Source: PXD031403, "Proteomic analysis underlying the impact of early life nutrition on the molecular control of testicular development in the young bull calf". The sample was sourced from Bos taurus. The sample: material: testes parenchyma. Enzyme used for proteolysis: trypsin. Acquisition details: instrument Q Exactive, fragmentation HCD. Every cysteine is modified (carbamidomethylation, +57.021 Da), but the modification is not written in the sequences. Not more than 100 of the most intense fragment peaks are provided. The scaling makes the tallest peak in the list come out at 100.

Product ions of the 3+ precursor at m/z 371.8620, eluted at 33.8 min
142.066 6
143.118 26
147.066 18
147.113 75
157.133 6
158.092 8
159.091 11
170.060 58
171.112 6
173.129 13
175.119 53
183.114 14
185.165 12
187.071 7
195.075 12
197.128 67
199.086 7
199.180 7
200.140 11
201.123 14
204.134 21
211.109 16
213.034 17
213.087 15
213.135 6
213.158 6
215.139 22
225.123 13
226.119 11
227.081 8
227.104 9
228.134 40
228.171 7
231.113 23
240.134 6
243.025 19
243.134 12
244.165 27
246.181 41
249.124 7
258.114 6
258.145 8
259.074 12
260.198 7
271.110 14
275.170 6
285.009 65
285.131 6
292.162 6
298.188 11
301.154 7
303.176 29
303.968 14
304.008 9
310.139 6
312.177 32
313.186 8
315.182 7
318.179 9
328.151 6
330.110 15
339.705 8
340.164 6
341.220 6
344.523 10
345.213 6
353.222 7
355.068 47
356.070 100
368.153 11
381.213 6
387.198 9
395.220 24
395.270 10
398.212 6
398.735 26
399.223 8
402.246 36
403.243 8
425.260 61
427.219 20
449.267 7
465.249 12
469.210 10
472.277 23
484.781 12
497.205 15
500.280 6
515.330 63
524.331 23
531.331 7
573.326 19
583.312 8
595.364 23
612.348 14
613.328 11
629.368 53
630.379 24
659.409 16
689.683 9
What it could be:
1. ELEM(+15.99)AVLHR: 99%
Chemical formula: C47H80N14O15S
Theoretical neutral mass: 1112.5648 Da
Explained intensity: 16%
Bonds covered: 6 of 8
Source protein: UDP-glucose ceramide glucosyltransferase-like 1 (UGGT2, A0AAA9RVW3)
Residues: 634-642
Ion assignments: 425.260 y3, 175.119 y1, 312.177 y2, 595.364 y5, 524.331 y4, 215.139 a2, 427.219 y7-H2O++, 225.123 b2-H2O, 243.134 b2, 298.188 y5++, 158.092 y1-NH3, 213.135 y3++